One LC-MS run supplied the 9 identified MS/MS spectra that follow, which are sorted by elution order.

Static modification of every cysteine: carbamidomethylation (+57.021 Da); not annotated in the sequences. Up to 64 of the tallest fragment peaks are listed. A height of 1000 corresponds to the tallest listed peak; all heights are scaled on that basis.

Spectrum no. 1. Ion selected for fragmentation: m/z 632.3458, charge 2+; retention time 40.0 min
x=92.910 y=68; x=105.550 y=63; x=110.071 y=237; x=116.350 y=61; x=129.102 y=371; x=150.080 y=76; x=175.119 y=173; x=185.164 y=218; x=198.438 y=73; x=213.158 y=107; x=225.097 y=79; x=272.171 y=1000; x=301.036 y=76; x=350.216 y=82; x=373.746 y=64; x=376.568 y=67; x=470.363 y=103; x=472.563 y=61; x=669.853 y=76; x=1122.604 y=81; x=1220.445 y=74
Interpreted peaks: imm(H) 110.071 | y1 175.119 | a2 185.164 | b2 213.158 | internal HS 225.097 | y2 272.171 | b3 350.216
Plausible peptides:
1. VLHSVMPIDPR - very likely
Precursor error: -2.8 ppm
Intensity explained: 59%
From protein: Glucose-6-phosphate 1-dehydrogenase (zwf2, A0A0K2GC32)

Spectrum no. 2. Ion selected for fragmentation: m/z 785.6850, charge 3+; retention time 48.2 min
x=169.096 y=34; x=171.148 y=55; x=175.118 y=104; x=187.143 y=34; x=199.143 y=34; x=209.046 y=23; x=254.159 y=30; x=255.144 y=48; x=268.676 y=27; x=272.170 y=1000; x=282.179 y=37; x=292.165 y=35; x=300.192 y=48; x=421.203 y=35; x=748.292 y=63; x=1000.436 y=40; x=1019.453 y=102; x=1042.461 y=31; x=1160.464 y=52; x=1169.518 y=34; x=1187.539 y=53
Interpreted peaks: internal PA 169.096 | y1 175.118 | y2-H2O 254.159 | y2-NH3 255.144 | y2 272.170 | b2 292.165 | b3 421.203 | internal PAYWDD 748.292 | y8 1019.453 | y10-H2O 1169.518 | y10 1187.539
Plausible peptides:
1. YKEFM[+15.9949]SATGHPAPAYWDDPR - very likely
Precursor error: -4.0 ppm
Intensity explained: 80%
From protein: Sulfatase-modifying factor enzyme-like domain-containing protein (NITMOv2_0132, A0A0K2G7I8)

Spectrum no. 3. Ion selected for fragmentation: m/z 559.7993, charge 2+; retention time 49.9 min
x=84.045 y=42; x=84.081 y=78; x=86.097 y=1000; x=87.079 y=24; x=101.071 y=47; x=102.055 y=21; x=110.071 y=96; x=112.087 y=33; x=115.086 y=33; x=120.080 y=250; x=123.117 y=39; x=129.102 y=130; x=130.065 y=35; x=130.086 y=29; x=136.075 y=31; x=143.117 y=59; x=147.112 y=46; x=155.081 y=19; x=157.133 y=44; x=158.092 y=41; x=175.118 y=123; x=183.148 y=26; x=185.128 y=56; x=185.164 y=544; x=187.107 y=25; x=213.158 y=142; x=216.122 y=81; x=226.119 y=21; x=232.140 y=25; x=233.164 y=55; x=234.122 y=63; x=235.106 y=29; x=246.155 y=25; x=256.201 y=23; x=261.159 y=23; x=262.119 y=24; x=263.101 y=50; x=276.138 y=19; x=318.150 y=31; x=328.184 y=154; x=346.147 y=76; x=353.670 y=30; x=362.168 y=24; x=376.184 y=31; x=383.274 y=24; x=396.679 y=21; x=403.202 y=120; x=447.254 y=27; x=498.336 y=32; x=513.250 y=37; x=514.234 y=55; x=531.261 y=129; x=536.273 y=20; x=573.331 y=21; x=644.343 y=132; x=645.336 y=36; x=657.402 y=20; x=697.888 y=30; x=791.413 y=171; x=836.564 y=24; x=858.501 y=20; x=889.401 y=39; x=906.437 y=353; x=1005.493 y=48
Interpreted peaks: imm(Q-NH3) 84.045 | imm(L/I) 86.097 | imm(Q) 101.071 | imm(R-NH3) 112.087 | imm(F) 120.080 | y1-NH3 158.092 | y1 175.118 | a2 185.164 | b2 213.158 | y2 232.140 | internal FL-CO 233.164 | internal DF-CO 235.106 | internal FL 261.159 | internal DF 263.101 | b3 328.184 | internal VDF 362.168 | internal DFL 376.184 | y4 403.202 | y5-NH3 514.234 | y5 531.261 | y6 644.343 | y7 791.413 | y8 906.437
Plausible peptides:
1. IVDFLQGNGR - near certain
Precursor error: -3.5 ppm
Intensity explained: 69%
From protein: Isoleucine--tRNA ligase (ileS, A0A0K2G8W7)

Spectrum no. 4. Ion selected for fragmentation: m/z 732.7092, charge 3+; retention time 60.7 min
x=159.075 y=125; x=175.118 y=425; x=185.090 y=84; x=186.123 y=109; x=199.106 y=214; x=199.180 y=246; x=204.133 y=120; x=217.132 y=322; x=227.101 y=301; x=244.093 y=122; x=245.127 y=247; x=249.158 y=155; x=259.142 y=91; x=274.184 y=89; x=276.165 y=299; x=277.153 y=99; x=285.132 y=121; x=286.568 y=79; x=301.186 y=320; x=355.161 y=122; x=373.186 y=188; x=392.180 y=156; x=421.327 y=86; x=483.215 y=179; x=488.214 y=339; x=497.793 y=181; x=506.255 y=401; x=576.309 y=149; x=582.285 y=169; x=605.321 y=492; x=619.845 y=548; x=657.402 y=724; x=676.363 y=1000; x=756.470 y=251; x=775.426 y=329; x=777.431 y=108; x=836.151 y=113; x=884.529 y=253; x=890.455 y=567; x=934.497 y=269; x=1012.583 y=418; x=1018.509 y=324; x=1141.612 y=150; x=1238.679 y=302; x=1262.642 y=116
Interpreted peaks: y1 175.118 | y2-NH3 259.142 | y2 276.165 | internal PFQ 373.186 | internal PFQD 488.214 | y4 506.255 | y5 605.321 | y6 676.363 | y7 775.426 | y8 890.455 | b9 934.497 | y9 1018.509 | y11 1262.642
Plausible peptides:
1. IKQTFASASPFQDVAVTETR - very likely
Precursor error: -7.5 ppm
Intensity explained: 42%
From protein: GspL periplasmic domain-containing protein (NITMOv2_2113, A0A0K2GC50)

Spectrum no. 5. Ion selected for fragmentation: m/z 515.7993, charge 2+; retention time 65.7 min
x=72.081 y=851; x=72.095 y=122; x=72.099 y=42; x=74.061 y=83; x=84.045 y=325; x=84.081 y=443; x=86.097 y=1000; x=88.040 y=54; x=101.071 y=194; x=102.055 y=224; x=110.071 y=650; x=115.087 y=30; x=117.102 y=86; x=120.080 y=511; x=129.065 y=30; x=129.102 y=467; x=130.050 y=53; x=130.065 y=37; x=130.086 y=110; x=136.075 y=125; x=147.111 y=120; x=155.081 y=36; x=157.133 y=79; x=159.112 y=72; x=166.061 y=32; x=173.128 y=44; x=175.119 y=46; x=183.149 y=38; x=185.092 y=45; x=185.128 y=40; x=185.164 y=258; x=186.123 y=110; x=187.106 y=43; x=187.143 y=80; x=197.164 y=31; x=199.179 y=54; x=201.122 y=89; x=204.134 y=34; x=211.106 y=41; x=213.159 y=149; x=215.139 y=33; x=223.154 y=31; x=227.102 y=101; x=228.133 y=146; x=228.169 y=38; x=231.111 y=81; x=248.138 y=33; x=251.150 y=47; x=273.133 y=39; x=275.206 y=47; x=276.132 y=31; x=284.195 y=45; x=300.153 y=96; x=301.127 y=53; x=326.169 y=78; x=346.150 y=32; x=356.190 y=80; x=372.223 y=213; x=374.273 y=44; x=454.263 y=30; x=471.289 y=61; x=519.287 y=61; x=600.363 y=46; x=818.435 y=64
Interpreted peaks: imm(V) 72.081 | imm(K-NH3) 84.081 | imm(L/I) 86.097 | imm(D) 88.040 | internal AG-CO 101.071 | imm(F) 120.080 | internal AG 129.065 | y1-H2O 129.102 | y1-NH3 130.086 | y1 147.111 | internal LA-CO 157.133 | internal LA 185.128 | a2 185.164 | y2-H2O 186.123 | y2-NH3 187.106 | y2 204.134 | b2 213.159 | b3 284.195 | internal AID 300.153 | y4 372.223 | y5 519.287 | y8 818.435
Plausible peptides:
1. VLAIDFPAGK - near certain
Precursor error: -1.8 ppm
Intensity explained: 59%
From protein: Uncharacterized protein (NITMOv2_1768, A0A0K2GB67)

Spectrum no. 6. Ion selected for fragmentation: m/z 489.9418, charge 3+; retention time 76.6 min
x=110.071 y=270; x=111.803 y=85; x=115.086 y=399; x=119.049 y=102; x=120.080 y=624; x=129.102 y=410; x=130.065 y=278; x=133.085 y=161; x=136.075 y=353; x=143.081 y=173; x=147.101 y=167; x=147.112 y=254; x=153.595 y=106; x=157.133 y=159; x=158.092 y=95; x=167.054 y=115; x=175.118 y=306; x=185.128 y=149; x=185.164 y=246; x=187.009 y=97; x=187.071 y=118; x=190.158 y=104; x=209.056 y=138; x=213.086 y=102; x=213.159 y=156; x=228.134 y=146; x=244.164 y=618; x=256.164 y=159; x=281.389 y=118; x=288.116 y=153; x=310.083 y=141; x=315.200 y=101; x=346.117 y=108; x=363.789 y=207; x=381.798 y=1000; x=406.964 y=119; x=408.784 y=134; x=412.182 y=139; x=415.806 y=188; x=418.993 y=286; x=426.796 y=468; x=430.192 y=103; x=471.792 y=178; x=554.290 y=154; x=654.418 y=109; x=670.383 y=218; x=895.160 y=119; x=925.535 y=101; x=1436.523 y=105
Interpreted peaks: a2 115.086 | y1-H2O 129.102 | b2 143.081 | y1 147.112 | y2 244.164 | internal AIA 256.164 | internal ATD 288.116 | y3 315.200 | b5-H2O 412.182 | b5 430.192 | y5-NH3 554.290 | y6 670.383 | y9 925.535
Plausible peptides:
1. AATDAIAALVQQAPK - near certain
Precursor error: -3.9 ppm
Intensity explained: 29%
From protein: 6-phosphofructokinase (NITMOv2_1057, A0A0K2G961)

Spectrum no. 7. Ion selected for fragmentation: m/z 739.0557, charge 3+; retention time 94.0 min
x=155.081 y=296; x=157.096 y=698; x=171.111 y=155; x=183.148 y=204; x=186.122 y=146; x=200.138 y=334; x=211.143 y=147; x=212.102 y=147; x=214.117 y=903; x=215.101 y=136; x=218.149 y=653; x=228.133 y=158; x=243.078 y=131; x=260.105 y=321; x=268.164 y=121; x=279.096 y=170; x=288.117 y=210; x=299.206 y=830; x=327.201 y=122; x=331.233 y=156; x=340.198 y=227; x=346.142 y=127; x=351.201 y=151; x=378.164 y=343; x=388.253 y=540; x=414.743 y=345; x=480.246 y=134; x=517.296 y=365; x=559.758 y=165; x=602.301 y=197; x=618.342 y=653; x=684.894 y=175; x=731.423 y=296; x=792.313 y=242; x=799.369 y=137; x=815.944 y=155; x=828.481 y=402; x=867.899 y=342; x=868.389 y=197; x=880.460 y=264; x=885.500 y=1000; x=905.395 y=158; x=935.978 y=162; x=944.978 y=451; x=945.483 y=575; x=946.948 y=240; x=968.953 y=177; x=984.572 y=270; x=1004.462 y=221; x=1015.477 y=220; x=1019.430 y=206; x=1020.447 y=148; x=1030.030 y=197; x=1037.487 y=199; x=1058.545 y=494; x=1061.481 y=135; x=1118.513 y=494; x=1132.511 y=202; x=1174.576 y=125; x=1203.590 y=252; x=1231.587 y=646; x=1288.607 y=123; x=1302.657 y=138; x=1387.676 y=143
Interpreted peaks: internal GP 155.081 | b2 157.096 | internal GI 171.111 | internal PL-CO 183.148 | a3 186.122 | y2-H2O 200.138 | internal PL 211.143 | b3 214.117 | y2 218.149 | internal GGI 228.133 | internal GPL 268.164 | internal TEG 288.117 | a4 299.206 | b4 327.201 | y3 331.233 | y4 388.253 | y8++ 414.743 | y5 517.296 | b10++ 559.758 | y6 618.342 | y13++ 684.894 | y7 731.423 | y15++ 815.944 | y8 828.481 | y16++ 880.460 | y9 885.500 | y17-H2O++ 935.978 | y17++ 944.978 | y17++ isotope 945.483 | y10 984.572 | y19++ 1030.030 | y20++ 1058.545 | b10 1118.513 | a11 1203.590 | b11 1231.587 | b13 1387.676
Plausible peptides:
1. VGGIEEFDRDLVGPLTEGLAK - near certain
Precursor error: -3.6 ppm
Intensity explained: 71%
From protein: Putative 2,3-bisphosphoglycerate-independent phosphoglycerate mutase (apgM, A0A0K2GIS0)

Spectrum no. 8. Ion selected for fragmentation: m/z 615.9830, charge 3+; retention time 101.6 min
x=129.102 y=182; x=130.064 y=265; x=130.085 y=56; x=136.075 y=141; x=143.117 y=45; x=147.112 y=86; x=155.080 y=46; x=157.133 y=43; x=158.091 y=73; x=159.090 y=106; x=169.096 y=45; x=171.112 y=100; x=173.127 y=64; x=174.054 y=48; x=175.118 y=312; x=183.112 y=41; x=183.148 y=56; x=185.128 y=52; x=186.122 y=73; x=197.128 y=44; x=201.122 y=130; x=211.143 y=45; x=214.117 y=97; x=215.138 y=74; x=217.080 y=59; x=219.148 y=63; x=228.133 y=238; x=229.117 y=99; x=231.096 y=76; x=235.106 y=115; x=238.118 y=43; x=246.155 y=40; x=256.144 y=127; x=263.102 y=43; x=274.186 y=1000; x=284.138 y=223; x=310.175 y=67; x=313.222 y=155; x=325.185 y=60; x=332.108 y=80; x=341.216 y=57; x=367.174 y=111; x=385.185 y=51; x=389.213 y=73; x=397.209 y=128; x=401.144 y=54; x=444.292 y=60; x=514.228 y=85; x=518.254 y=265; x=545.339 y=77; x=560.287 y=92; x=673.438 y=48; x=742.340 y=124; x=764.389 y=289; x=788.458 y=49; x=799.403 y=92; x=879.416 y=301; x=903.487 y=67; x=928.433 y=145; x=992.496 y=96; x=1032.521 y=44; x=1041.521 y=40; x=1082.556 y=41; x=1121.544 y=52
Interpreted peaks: a2 143.117 | y1-NH3 158.091 | imm(W) 159.090 | b2 171.112 | y1 175.118 | internal LP-CO 183.148 | internal ID-CO 201.122 | internal LP 211.143 | b3 228.133 | internal ID 229.117 | internal TE 231.096 | internal DF-CO 235.106 | internal PW-CO 256.144 | internal DF 263.102 | y2 274.186 | internal PW 284.138 | a4 313.222 | internal GGLP 325.185 | b4 341.216 | internal PWT-H2O 367.174 | internal PWT 385.185 | y3 389.213 | internal PWTE 514.228 | y4 518.254 | internal PWTEID 742.340 | y6 764.389 | y7 879.416 | y8 992.496 | y9 1121.544
Plausible peptides:
1. IGGLPWTEIDFVEDVR - near certain
Precursor error: -2.0 ppm
Intensity explained: 63%
From protein: Putative Sugar nucleotidyltransferase (NITMOv2_0604, A0A0K2G7Y4)

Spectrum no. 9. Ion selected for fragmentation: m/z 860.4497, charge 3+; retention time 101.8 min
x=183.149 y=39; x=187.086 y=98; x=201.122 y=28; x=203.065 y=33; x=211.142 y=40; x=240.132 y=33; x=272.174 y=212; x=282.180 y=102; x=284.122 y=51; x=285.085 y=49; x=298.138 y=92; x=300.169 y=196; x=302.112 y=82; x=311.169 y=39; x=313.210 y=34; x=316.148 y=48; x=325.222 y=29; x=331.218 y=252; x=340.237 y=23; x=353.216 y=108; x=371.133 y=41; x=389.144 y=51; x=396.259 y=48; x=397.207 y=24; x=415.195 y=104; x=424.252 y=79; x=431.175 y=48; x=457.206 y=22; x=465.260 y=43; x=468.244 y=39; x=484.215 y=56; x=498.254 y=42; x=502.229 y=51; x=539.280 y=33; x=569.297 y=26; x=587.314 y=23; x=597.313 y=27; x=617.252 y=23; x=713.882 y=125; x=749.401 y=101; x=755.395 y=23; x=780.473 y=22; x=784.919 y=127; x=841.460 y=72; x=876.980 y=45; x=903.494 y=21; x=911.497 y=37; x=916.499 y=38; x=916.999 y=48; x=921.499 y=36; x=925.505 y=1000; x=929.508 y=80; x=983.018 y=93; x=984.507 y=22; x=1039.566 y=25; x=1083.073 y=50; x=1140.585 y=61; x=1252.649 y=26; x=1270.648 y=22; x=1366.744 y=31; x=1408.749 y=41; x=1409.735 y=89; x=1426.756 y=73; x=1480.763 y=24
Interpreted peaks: internal PI-CO 183.149 | internal SL 201.122 | internal DS 203.065 | internal PI 211.142 | internal AAP 240.132 | a2 272.174 | internal PAL 282.180 | internal DPA 284.122 | internal DSL-H2O 298.138 | b2 300.169 | internal WD 302.112 | y2-H2O 313.210 | internal DSL 316.148 | y2 331.218 | internal PALA 353.216 | internal WDS-H2O 371.133 | internal WDS 389.144 | internal LDPA 397.207 | b3 415.195 | internal PALAA 424.252 | internal DSLD 431.175 | y8++ 465.260 | b4-H2O 484.215 | internal PITAD 498.254 | b4 502.229 | y13++ 713.882 | y14++ 749.401 | y15++ 784.919 | y16++ 841.460 | y17++ 876.980 | y8-H2O 911.497 | y18-H2O++ 916.499 | y18-NH3++ 916.999 | y18++ 925.505 | y8 929.508 | y19++ 983.018 | y20++ 1039.566 | y21++ 1083.073 | y22++ 1140.585 | y13-H2O 1408.749 | y13-NH3 1409.735 | y13 1426.756 | y14-NH3 1480.763
Plausible peptides:
1. LWDSLDPALAAPITADVAAELDRR - near certain
Precursor error: -4.6 ppm
Intensity explained: 85%
From protein: Addiction module component (NITMOv2_4749, A0A0K2GJJ0)

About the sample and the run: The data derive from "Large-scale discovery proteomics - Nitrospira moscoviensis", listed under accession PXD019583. The sample is from Nitrospira moscoviensis. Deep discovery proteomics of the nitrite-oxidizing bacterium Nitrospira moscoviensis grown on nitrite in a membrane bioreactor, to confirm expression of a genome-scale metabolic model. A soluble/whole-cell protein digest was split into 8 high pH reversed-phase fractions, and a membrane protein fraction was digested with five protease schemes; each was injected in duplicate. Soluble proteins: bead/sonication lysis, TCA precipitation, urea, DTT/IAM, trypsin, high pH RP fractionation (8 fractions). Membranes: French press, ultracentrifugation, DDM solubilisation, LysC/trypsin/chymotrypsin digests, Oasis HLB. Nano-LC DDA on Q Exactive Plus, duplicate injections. Sample conditions: run type: fraction series; strain: M-1; genome: NZ_CP011801.1; material: cells; medium: NOB mineral salts medium with nitrite; setting: membrane bioreactor, steady state; extract: soluble protein fraction, high pH reversed-phase fractionated; fraction: high pH fraction 6. Proteolytic enzyme: trypsin.